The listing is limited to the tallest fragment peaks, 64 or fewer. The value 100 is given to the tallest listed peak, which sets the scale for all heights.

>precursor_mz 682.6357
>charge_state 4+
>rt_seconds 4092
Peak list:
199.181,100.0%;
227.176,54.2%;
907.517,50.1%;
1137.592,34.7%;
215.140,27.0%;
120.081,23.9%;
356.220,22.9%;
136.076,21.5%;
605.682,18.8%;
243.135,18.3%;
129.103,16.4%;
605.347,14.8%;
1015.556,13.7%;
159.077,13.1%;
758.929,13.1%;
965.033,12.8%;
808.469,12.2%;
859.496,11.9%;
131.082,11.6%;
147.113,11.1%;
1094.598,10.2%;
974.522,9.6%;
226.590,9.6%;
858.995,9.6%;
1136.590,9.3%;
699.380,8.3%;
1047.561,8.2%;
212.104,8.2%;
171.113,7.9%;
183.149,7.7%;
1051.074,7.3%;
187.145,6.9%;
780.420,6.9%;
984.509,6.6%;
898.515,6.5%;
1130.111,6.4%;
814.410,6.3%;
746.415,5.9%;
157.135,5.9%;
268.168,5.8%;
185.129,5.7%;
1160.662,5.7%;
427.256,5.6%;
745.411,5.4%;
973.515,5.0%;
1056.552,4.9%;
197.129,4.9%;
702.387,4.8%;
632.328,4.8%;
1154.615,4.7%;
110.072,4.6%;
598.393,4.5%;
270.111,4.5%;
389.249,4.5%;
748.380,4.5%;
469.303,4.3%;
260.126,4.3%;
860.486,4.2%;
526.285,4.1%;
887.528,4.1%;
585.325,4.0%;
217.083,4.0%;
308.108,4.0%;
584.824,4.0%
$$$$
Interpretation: LLELASATDPTVLDKLC[Carbamidomethyl]ASLNINKK, 0.99
Calculated monoisotopic mass: 2726.4888 Da; Error: +9.1 ppm; Intensity explained: 67%; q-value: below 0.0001; Source protein: Protein THYLAKOID FORMATION 1, chloroplastic (THF1, Q9SKT0); Position in protein: 210-234; Measured neutral mass: 2726.514 Da; Residues the ladder does not order: D14-K15, A18-I22, N23-K24
Matched peaks:
m/z 147.113: y1
m/z 389.249: y3
m/z 887.528: y8
m/z 1047.561: y9
m/z 1160.662: y10
m/z 702.387: y12^2
m/z 758.929: y13^2
m/z 808.469: y14^2
m/z 858.995: y15^2
m/z 907.517: y16^2
m/z 605.347: y16^3
m/z 965.033: y17^2
m/z 1015.556: y18^2
m/z 1051.074: y19^2
m/z 1094.598: y20^2
m/z 1130.111: y21^2
m/z 227.176: b2
m/z 356.220: b3
m/z 469.303: b4
m/z 129.103: y1-H2O
m/z 898.515: y16-H2O^2
m/z 199.181: a2
m/z 131.082: internal AS-CO
m/z 157.135: internal LA-CO
m/z 159.077: internal AS
m/z 185.129: internal LA
m/z 215.140: internal LE-CO
m/z 217.083: internal TD
m/z 243.135: internal LE
m/z 260.126: internal SAT
m/z 427.256: internal LELA
m/z 526.285: internal PTVLD
m/z 605.682: y16^3 M+1
Probable second peptide in the scan: LIYDLLQDELK (2+, m/z 681.88): y5 632.328, y6 745.411, b7 859.496, b8 974.522, y9 1136.590

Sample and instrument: Organism: Arabidopsis thaliana. Experimental condition: strain: Col-0; genotype: wild type; treatment: 15N metabolic labelling. Digestion of the proteins employed trypsin. Which instrument and fragmentation? Orbitrap Exploris 240 and HCD.